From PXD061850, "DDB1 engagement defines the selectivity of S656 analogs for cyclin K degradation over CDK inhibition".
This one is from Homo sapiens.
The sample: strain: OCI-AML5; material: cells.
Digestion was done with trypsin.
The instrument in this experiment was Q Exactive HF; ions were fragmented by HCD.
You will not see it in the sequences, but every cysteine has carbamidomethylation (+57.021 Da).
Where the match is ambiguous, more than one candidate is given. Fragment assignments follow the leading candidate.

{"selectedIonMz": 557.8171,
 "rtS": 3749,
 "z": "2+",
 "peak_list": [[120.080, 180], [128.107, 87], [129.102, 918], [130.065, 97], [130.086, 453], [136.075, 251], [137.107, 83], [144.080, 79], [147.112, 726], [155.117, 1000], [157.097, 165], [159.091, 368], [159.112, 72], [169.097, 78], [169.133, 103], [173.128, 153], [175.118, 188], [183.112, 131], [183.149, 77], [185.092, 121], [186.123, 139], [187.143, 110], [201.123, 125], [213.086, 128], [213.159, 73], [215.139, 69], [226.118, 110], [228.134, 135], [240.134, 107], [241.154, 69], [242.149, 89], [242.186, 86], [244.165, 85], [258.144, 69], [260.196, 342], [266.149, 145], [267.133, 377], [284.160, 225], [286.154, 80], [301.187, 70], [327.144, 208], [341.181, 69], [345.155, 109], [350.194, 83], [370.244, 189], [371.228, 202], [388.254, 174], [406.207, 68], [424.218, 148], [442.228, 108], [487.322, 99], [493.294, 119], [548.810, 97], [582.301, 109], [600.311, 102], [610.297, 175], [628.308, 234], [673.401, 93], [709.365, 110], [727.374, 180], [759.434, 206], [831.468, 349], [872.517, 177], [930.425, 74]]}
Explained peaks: {"129.102": "y1-H2O+", "130.086": "y1-NH3+", "147.112": "y1+", "159.091": "imm W", "186.123": "KG internal", "228.134": "VQ internal", "242.149": "QL internal", "242.186": "y2-H2O+", "244.165": "y4++", "260.196": "y2+", "266.149": "b2-H2O+", "267.133": "b2-NH3+", "284.160": "b2+", "286.154": "WV internal", "327.144": "GTW-H2O internal", "341.181": "b3+", "345.155": "GTW internal", "370.244": "y3-H2O+", "371.228": "y3-NH3+", "388.254": "y3+", "424.218": "b4-H2O+", "442.228": "b4+", "487.322": "y4+", "548.810": "precursor-H2O++", "600.311": "a5+", "610.297": "b5-H2O+", "628.308": "b5+", "673.401": "y5+", "709.365": "b6-H2O+", "727.374": "b6+", "831.468": "y7+"}
Sequence: (+26)-EKGTWVQLK
Confidence in the match: highly likely
Precursor mass error: +1.3 ppm
Matched intensity: 60%
Bonds covered: 7 of 8
Taxon: Homo sapiens
Neutral mass: 1113.620 Da